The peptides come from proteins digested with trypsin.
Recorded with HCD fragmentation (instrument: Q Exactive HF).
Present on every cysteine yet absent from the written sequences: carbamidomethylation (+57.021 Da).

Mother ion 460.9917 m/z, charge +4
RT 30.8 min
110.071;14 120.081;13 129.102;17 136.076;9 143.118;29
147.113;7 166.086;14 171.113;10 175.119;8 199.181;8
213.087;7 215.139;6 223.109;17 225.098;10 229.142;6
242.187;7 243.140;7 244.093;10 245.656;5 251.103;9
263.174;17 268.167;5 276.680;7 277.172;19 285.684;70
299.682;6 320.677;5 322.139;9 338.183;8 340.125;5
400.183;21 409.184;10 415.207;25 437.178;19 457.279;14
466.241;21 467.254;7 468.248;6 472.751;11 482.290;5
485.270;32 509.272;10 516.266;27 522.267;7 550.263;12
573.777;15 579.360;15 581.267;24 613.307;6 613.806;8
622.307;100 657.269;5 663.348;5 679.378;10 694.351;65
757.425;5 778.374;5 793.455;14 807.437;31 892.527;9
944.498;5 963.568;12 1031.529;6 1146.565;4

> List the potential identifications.
LKNEIPDSHILDQYR (prob. 90%)

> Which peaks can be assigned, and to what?
110.071,imm. H
136.076,imm. Y
175.119,y1
213.087,PD internal
225.098,SH internal
242.187,b2
243.140,b4^2
244.093,NE internal
299.682,b5^2
338.183,y2
340.125,DSH internal
415.207,y10^3
437.178,PDSH internal
457.279,a4
466.241,y3
468.248,b4-NH3
472.751,y7^2
485.270,b4
516.266,y8^2
550.263,PDSHI internal
573.777,y9^2
581.267,y4
613.307,y10-H2O^2
613.806,y10-H2O^2 M+1
622.307,y10^2
663.348,PDSHIL internal
694.351,y5
807.437,y6
944.498,y7
1031.529,y8
1146.565,y9

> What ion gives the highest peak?
At m/z 622.307: y10^2, corresponding to the last 10 residues (PDSHILDQYR), charge 2+.

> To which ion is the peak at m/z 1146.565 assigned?
The signal at m/z 1146.565 is annotated y9: the last 9 residues (DSHILDQYR), charge 1+.